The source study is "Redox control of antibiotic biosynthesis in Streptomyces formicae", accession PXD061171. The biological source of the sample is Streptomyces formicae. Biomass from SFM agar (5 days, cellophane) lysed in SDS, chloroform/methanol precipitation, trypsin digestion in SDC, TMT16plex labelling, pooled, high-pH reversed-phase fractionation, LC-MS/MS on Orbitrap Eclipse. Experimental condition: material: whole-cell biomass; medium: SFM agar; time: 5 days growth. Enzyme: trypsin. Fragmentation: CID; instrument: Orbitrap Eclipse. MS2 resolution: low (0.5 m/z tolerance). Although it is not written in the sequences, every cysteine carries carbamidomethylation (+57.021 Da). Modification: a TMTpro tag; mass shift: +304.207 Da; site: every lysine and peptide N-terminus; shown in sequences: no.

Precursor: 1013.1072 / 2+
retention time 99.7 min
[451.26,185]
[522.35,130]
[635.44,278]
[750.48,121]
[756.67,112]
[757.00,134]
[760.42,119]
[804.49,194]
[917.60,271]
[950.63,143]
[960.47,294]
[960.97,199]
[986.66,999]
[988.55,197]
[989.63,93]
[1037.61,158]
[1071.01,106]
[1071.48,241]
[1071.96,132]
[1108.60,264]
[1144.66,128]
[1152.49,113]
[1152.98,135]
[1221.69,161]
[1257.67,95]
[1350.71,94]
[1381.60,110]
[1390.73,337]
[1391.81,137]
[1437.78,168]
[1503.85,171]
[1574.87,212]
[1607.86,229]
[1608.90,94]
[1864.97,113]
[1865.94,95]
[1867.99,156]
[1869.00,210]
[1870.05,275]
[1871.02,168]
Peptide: LGLSEIASSLDLAK, 0.99
Modified residues: only the fixed ones; Explained intensity: 51%; Bond coverage: 11 of 13; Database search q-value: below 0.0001; From protein: Glycerol operon regulatory protein (KY5_1461, A0A291Q447); Neutral mass: 2024.200 Da
Peak annotations: 451.26 (y1), 522.35 (y2), 635.44 (y3), 750.48 (y4), 804.49 (b5), 917.60 (b6), 950.63 (y6), 988.55 (b7), 989.63 (b7 isotope), 1037.61 (y7), 1108.60 (y8), 1144.66 (b9-H2O), 1221.69 (y9), 1257.67 (b10-H2O), 1350.71 (y10), 1390.73 (b11), 1391.81 (b11 isotope), 1437.78 (y11), 1503.85 (b12), 1574.87 (b13), 1607.86 (y13), 1608.90 (y13 isotope)